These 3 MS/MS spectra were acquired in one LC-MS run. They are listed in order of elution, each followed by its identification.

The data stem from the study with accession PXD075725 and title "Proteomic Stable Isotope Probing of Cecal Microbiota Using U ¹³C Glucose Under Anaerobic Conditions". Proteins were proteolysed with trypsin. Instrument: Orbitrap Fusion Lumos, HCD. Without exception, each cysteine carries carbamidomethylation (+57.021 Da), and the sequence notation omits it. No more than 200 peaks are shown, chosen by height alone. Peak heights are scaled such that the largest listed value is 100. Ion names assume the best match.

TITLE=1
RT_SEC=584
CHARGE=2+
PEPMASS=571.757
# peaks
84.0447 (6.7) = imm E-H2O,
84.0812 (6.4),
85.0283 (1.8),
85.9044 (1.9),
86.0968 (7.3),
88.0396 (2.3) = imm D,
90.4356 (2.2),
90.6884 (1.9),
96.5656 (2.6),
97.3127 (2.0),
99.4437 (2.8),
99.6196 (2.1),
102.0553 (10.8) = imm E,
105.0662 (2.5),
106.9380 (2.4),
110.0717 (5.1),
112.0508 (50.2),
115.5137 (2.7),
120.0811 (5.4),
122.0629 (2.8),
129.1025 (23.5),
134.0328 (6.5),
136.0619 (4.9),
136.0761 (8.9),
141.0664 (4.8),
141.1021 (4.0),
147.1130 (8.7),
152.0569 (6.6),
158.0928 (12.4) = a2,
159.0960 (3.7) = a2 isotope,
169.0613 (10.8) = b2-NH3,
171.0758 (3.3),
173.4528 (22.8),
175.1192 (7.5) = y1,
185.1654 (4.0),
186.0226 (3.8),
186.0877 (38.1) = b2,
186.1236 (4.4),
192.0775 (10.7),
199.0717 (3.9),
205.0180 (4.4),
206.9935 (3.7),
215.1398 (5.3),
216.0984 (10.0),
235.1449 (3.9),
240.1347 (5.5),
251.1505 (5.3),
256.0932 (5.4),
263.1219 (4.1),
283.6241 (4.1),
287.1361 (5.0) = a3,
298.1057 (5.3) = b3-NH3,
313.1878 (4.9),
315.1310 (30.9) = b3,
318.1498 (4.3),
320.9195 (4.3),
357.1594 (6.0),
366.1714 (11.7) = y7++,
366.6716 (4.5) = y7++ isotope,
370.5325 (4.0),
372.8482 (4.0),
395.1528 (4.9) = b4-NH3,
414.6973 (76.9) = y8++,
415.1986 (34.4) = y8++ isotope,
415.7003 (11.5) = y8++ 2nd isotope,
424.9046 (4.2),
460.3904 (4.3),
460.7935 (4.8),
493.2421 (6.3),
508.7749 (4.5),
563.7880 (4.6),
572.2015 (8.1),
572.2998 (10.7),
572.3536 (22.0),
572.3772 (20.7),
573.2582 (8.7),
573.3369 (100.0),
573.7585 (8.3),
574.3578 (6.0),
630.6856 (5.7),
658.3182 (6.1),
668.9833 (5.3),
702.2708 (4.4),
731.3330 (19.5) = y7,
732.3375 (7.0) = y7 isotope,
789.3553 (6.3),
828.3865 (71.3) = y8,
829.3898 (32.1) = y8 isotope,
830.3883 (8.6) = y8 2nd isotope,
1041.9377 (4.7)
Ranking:
1. NAEPPDDASAR - 90%
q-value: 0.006 | Residues whose order the peaks leave open: N1-A2, P5-A10

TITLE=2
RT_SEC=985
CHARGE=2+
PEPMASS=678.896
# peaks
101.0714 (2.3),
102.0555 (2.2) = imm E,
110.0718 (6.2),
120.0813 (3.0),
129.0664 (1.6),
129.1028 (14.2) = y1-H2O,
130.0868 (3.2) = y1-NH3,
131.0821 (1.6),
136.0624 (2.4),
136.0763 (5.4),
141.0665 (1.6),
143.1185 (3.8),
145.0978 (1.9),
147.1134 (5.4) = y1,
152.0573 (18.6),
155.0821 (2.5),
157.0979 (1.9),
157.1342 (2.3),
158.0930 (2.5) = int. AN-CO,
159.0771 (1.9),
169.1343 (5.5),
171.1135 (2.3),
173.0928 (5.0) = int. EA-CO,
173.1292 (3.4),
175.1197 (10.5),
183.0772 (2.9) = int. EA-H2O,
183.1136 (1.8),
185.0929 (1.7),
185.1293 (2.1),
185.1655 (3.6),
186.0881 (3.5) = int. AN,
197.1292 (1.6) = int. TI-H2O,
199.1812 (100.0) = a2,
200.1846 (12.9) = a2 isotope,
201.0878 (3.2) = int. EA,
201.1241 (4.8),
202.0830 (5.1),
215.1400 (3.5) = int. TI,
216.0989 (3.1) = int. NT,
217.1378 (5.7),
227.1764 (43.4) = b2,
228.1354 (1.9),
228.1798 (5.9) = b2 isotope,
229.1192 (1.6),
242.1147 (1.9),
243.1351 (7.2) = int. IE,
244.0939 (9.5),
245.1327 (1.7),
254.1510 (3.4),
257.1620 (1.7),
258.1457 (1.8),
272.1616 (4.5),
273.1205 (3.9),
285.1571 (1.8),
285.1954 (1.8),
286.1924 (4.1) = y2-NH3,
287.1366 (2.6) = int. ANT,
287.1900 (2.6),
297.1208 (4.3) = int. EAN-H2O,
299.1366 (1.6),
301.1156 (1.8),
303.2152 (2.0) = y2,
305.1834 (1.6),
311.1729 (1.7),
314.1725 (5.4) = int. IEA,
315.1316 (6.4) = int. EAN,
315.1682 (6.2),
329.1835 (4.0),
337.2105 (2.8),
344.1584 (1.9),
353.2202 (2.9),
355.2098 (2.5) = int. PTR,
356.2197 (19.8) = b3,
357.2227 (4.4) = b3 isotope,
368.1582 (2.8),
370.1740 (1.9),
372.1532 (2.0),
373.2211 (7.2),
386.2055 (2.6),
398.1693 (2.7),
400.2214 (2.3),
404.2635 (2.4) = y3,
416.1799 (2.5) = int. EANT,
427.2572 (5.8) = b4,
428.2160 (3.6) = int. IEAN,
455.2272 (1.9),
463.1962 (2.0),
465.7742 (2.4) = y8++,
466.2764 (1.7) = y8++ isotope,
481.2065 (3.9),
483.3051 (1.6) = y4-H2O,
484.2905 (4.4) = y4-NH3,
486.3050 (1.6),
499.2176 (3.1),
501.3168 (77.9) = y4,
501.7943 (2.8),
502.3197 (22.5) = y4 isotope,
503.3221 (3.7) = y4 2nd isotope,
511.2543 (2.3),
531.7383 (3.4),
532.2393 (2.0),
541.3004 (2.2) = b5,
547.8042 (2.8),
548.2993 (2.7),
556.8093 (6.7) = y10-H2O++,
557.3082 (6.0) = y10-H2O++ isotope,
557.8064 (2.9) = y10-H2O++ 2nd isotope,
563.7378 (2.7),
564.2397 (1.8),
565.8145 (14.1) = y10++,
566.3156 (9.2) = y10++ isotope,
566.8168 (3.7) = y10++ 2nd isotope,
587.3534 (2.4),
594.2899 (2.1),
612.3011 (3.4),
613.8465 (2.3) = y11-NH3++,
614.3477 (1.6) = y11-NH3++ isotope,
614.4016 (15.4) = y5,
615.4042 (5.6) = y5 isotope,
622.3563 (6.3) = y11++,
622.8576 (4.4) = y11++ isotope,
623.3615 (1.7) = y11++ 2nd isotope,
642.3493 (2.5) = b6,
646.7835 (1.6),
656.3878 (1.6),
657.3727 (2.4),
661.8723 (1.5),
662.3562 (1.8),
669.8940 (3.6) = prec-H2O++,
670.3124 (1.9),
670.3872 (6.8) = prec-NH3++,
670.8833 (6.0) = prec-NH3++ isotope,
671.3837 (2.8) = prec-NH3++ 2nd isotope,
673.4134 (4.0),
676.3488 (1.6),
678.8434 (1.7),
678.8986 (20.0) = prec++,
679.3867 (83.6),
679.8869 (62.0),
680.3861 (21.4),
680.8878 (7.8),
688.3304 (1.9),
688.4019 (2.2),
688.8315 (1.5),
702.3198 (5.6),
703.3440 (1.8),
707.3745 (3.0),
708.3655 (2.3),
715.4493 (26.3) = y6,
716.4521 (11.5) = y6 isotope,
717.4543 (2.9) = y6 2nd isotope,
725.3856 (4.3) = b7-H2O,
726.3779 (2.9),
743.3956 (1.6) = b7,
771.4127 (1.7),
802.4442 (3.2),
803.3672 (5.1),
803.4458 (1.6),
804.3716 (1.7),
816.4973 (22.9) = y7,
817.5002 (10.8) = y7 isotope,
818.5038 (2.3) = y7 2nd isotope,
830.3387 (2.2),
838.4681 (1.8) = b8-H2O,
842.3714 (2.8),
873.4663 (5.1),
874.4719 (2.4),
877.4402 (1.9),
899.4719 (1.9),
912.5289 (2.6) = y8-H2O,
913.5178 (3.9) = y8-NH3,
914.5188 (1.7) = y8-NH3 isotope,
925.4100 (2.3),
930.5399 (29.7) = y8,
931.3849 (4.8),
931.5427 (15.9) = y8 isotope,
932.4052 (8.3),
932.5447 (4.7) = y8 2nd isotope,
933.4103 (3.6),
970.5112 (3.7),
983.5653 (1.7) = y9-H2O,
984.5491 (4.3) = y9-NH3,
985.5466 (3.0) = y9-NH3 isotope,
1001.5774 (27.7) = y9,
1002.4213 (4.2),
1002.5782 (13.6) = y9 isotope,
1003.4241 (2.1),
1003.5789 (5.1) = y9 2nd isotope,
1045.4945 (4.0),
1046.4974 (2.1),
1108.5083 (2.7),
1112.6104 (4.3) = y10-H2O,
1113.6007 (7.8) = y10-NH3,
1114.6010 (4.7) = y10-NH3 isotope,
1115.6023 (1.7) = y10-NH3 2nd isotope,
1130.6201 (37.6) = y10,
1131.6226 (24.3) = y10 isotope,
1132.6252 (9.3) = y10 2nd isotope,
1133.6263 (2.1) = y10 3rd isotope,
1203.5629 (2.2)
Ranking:
1. LIEANTTIPTRK - 99%
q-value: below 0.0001 | Residues whose order the peaks leave open: none

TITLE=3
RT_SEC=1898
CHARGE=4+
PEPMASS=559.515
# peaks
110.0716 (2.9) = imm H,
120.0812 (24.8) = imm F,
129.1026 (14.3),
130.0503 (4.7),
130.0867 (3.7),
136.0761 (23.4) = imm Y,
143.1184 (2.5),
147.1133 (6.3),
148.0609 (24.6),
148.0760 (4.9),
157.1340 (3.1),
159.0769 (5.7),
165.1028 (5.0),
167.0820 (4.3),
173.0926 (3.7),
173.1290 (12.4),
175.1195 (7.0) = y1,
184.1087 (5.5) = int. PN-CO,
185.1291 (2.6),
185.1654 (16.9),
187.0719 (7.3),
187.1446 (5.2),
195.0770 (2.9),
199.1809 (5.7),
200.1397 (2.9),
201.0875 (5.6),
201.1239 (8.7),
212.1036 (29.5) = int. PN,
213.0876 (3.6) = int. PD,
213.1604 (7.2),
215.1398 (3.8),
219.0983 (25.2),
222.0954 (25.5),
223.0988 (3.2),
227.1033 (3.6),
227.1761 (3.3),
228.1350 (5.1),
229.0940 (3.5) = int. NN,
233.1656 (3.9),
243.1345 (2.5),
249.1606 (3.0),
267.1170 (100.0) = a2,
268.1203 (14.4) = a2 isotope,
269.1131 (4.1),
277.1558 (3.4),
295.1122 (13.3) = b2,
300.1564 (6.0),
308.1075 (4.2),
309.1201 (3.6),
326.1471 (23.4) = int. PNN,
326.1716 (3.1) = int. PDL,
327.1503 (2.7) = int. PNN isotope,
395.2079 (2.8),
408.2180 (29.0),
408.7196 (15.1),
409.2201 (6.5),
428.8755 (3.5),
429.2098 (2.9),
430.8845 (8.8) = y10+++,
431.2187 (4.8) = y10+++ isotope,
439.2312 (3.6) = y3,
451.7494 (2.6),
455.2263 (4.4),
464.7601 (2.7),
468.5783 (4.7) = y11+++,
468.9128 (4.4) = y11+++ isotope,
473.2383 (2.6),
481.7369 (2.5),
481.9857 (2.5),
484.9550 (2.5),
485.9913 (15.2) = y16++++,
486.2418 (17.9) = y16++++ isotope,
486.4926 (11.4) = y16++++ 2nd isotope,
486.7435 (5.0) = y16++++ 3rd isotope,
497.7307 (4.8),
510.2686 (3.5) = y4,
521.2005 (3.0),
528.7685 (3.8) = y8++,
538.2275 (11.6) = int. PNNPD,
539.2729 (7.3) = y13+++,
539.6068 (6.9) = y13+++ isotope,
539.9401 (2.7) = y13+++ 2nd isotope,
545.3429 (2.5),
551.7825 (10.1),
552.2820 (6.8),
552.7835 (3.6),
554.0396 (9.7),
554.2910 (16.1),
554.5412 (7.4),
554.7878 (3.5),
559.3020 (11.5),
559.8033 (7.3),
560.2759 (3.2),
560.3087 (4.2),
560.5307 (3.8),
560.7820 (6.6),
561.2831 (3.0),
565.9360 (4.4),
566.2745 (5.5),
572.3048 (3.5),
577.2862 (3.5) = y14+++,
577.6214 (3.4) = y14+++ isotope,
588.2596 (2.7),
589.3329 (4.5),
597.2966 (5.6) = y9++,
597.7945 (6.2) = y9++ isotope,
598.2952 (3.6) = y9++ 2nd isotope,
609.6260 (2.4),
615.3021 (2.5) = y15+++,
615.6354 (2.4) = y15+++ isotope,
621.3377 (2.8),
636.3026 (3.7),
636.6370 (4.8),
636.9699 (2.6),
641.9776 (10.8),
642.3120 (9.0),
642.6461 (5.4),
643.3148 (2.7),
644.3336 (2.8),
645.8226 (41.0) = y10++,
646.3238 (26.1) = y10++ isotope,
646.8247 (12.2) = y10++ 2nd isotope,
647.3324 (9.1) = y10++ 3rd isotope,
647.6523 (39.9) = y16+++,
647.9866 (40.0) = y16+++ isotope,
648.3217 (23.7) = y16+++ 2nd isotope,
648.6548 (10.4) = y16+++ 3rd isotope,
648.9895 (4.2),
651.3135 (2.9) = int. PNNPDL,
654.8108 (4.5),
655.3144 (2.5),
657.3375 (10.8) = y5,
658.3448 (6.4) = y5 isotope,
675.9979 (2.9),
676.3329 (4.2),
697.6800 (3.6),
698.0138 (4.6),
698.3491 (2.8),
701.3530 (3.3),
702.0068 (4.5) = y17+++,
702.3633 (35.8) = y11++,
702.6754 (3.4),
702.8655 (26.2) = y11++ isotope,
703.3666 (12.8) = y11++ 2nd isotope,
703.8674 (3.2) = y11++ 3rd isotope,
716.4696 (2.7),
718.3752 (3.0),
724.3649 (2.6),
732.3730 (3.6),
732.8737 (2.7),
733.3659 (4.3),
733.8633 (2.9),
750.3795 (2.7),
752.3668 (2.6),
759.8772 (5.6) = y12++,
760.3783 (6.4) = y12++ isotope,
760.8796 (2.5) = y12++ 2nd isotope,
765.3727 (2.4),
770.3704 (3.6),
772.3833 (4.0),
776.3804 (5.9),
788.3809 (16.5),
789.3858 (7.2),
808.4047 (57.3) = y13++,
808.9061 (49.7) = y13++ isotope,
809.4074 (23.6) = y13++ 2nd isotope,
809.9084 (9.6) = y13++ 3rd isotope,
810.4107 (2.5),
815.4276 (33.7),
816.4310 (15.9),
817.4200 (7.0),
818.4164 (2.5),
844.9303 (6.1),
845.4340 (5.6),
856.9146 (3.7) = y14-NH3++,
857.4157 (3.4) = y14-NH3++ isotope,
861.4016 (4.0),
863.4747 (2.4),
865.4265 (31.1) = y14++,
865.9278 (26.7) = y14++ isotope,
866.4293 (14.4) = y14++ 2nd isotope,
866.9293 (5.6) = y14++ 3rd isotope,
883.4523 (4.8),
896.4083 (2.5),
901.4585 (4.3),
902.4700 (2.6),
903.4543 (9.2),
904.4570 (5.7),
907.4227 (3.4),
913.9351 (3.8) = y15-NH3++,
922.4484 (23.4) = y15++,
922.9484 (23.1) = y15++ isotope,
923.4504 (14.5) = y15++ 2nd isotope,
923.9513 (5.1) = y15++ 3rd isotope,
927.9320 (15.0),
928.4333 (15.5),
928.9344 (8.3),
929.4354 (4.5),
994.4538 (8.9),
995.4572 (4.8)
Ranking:
1. MYPNNPDLPHRQDFAYTR - 99%
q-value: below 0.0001 | Residues whose order the peaks leave open: R11-D13, Y16-T17